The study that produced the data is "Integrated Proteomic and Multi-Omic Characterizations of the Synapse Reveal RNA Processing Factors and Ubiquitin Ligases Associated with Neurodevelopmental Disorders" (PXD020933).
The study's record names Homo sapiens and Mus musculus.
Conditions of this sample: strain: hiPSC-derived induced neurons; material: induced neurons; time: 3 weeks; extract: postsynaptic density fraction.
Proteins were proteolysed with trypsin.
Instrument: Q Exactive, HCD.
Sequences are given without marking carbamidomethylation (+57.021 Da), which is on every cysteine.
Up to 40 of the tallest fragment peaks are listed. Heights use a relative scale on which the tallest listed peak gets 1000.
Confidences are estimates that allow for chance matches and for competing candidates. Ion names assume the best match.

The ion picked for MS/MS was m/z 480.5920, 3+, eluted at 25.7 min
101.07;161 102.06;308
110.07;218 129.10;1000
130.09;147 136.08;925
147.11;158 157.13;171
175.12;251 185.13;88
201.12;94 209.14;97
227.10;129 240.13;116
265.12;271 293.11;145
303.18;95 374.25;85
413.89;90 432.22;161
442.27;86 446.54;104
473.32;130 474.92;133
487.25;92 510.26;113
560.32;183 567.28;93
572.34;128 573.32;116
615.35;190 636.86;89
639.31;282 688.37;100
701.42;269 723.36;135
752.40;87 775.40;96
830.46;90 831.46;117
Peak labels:
| m/z | ion |
|---|---|
| 175.12 | y1 |
| 303.18 | y2 |
| 432.22 | y3 |
| 560.32 | y4 |
| 688.37 | y5 |
| 510.26 | b4 |
| 639.31 | b5 |
| 752.40 | b6 |
| 102.06 | a1 |
| 474.92 | parent-NH3 3+ |
| 101.07 | immonium Q |
Leading candidate: ERE[Dehydrated]LELQKEQR
Match probability: 0.35
Other possibilities: E[Dehydrated]RELELQKEQR 0.35; ERELE[Dehydrated]LQKEQR 0.20
Precursor neutral mass: 1438.754 Da